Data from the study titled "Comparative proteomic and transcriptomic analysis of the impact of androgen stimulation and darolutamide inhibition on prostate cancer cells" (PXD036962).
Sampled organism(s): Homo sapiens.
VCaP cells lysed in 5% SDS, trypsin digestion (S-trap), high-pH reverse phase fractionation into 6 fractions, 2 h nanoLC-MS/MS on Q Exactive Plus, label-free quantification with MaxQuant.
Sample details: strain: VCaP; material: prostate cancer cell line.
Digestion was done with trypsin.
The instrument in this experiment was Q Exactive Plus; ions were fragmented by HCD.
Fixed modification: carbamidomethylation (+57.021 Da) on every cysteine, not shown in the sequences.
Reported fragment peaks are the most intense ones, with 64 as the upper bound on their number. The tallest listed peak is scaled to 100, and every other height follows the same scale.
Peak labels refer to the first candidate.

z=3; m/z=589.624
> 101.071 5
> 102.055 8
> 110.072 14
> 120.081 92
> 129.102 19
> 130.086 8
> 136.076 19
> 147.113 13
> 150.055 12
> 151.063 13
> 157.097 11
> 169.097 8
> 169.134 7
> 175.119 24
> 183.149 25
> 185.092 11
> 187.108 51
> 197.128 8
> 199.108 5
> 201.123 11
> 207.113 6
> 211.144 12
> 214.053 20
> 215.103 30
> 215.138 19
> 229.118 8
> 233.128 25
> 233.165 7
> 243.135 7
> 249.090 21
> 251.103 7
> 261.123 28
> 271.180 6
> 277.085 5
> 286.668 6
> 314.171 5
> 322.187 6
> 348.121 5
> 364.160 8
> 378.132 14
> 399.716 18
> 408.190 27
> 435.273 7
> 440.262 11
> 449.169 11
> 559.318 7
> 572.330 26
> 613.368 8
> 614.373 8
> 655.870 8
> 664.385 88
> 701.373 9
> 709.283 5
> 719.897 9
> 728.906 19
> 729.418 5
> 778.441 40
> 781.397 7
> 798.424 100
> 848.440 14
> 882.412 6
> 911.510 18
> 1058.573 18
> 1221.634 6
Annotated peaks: 175.119 [y1 +R], 322.187 [y2 +F], 435.273 [y3 +I], 572.330 [y4 +H], 286.668 [y4^2], 701.373 [y5 +E], 798.424 [y6 +P], 399.716 [y6^2], 911.510 [y7 +L], 1058.573 [y8 +F], 1221.634 [y9 +Y], 249.090 [b2 +TM[Oxidation]], 378.132 [b3 +E], 449.169 [b4 +A], 709.283 [b6 +PY], 781.397 [y6-NH3], 185.092 [b2-CH4SO], 348.121 [internal-M[Oxidation]EA], 364.160 [internal-PEH], 408.190 [internal-PYF], 102.055 [immonium E], 110.072 [immonium H], 120.081 [immonium F], 136.076 [immonium Y]
Sequence: TM[Oxidation]EAPYFLPEHIFR, probability 99%
Mods: oxidation on M2
Formula: C83H119N19O22S
Matched intensity: 44%
Protein: Protein EFR3 homolog A (EFR3A, Q14156)
Organism: Homo sapiens
Measured neutral mass: 1765.850 Da